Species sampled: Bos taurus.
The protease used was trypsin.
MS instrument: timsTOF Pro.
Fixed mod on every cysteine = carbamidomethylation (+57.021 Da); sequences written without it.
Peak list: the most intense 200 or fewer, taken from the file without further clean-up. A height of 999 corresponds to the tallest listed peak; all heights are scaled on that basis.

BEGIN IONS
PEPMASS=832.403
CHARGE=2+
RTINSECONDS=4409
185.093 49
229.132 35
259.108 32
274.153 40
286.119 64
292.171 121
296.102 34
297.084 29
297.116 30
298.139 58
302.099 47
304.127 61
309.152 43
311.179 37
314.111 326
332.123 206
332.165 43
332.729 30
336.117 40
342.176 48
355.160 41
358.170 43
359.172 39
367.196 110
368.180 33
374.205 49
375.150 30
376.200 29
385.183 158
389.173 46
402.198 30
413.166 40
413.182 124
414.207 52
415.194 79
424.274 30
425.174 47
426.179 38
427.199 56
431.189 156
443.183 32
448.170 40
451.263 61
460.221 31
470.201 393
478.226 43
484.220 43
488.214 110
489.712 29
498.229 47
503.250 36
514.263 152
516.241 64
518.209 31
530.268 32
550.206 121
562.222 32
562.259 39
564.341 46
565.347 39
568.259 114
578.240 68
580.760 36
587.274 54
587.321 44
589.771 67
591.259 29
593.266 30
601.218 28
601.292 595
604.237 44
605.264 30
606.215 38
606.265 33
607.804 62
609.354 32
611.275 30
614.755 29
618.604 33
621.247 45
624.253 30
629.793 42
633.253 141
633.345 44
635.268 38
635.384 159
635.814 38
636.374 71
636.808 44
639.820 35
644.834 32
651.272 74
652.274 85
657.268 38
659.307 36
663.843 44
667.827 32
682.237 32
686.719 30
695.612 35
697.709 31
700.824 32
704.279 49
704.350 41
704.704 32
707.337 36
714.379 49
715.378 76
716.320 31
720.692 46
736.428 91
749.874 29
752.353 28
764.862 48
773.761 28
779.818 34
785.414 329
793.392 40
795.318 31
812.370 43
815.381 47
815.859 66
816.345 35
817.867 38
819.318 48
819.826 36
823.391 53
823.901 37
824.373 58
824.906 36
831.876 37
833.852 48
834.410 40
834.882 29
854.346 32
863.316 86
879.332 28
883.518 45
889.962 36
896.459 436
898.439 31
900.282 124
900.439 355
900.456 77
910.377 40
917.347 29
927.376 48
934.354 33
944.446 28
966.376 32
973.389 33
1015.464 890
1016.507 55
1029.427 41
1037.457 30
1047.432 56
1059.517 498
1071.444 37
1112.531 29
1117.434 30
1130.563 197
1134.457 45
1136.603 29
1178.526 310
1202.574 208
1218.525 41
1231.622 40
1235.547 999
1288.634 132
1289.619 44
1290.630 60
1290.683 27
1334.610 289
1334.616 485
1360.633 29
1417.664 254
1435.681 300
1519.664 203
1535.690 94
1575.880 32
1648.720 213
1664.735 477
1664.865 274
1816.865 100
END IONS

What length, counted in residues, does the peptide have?
It contains 14 residues.

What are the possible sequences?
EVFGTAYCTALYLR (very high, 99%)

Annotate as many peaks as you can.
358.170 [b3-H2O], 415.194 [b4-H2O], 451.263 [y3], 516.241 [b5-H2O], 530.268 [y8++], 564.341 [y4], 587.274 [b6-H2O], 607.804 [y10-NH3++], 635.384 [y5], 635.814 [y11-H2O++], 736.428 [y6], 823.391 [precursor-H2O++], 896.459 [y7], 910.377 [b8-H2O], 1029.427 [b9], 1059.517 [y8], 1112.531 [y9-H2O], 1130.563 [y9], 1231.622 [y10], 1288.634 [y11], 1417.664 [y12-H2O], 1435.681 [y12]